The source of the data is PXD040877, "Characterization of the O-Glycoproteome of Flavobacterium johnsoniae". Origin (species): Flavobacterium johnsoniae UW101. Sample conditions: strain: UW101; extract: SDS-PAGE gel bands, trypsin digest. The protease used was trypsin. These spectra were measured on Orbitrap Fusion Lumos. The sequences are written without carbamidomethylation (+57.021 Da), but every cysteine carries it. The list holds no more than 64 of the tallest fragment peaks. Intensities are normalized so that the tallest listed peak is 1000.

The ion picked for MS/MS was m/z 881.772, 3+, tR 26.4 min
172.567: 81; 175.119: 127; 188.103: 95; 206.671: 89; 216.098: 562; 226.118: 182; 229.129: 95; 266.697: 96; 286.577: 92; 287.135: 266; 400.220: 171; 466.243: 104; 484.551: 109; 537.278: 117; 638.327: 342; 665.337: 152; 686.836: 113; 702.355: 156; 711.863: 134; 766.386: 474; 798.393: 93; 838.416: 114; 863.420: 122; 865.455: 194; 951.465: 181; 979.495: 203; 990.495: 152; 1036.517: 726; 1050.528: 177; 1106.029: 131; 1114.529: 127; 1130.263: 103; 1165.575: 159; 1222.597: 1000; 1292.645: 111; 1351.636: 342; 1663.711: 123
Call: NTALQHSQAVNKEWGNVQTAYQR 0.99
Modified residues: none | Chemical formula: C113H175N37O37 | Cleavages seen: 16 of 22 | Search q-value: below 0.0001 | Protein match: LemA family protein (Fjoh_1891, A5FIP6) | Position in protein: 27-49 | Species: Flavobacterium johnsoniae | Observed mass: 2642.294 Da
What each peak is: y1 at 175.119, a2 at 188.103, b2 at 216.098, b3 at 287.135, b4 at 400.220, y3 at 466.243, y4 at 537.278, y5 at 638.327, b6 at 665.337, b13-H2O++ at 702.355, y6 at 766.386, y14-NH3++ at 838.416, y7 at 865.455, b9 at 951.465, y8 at 979.495, y9 at 1036.517, b10 at 1050.528, y10 at 1222.597, y11 at 1351.636